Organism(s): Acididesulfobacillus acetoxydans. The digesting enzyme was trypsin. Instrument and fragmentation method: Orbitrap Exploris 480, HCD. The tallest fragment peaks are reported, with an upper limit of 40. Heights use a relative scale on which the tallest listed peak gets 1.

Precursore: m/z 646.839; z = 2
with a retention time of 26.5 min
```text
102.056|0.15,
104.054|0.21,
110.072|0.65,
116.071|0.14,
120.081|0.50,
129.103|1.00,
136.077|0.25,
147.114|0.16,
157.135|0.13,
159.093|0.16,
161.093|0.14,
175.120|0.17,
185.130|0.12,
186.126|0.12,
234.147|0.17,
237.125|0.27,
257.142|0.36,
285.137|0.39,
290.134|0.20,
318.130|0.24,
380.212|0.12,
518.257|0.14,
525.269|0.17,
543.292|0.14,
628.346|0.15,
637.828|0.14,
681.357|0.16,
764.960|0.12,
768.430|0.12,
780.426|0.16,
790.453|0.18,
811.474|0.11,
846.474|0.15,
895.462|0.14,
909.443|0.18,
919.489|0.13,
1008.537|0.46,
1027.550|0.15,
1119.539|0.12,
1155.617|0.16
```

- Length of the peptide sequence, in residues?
  Number of residues: 12.

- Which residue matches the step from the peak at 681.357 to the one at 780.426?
  For a gap of 99.069, the match is valine (V), with residue mass 99.068.

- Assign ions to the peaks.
  147.11 y1, 234.15 y2, 525.27 y5, 681.36 y7, 780.43 y8, 895.46 y9, 1008.54 y10, 1155.62 y11, 285.14 b2, 129.10 y1-H2O, 380.21 b3-H2O, 257.14 a2, 637.83 p-H2O 2+, 110.07 immonium H, 120.08 immonium F

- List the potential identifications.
  HFLDVGVGSFSK
Certainty: 0.99

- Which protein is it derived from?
  Phosphoprotein phosphatase (DEACI_0541, A0A8S0XV07), residues 480 to 491.